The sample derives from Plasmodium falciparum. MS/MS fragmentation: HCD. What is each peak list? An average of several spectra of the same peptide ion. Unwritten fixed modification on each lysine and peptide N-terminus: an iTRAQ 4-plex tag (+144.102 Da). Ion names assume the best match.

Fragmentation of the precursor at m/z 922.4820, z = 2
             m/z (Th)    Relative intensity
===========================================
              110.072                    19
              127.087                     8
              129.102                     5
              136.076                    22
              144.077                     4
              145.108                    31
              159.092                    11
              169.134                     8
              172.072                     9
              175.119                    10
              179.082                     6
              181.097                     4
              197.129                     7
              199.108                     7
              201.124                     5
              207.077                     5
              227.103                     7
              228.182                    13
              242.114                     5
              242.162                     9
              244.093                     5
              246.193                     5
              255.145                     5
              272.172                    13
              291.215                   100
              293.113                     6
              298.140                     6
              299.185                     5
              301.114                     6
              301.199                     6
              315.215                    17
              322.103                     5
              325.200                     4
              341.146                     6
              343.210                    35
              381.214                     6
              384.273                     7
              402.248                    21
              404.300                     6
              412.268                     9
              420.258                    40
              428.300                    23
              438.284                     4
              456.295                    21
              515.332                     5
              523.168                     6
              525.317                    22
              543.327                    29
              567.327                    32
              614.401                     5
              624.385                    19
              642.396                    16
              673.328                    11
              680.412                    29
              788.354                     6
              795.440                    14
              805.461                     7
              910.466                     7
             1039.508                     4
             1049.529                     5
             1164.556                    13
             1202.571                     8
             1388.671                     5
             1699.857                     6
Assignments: 291.22: y1+ +K, 420.26: y2+ +E, 567.33: y3+ +F, 680.41: y4+ +L, 795.44: y5+ +D, 910.47: y6+ +D, 1039.51: y7+ +E, 1202.57: y8+ +Y, 1388.67: y10+ +SV, 242.16: b1+ +P, 343.21: b2+ +T, 456.30: b3+ +I, 543.33: b4+ +S, 642.40: b5+ +V, 805.46: b6+ +Y, 1049.53: b8+ +ED, 1164.56: b9+ +D, 402.25: y2-H2O+, 325.20: b2-H2O+, 438.28: b3-H2O+, 525.32: b4-H2O+, 624.39: b5-H2O+, 315.22: a2+, 428.30: a3+, 515.33: a4+, 614.40: a5+, 201.12: internal-IS, 293.11: internal-YE, 523.17: internal-YEDD, 136.08: Y immonium, 145.11: intact tag
Proposed peptides: {"PTISVYEDDLFEK": "high"}
Modified residues: only the fixed ones
Monoisotopic mass: 1842.9495 Da
Intensity explained: 70%
Backbone bonds with an ion: 12 of 12
Order not fixed by the main ion series: none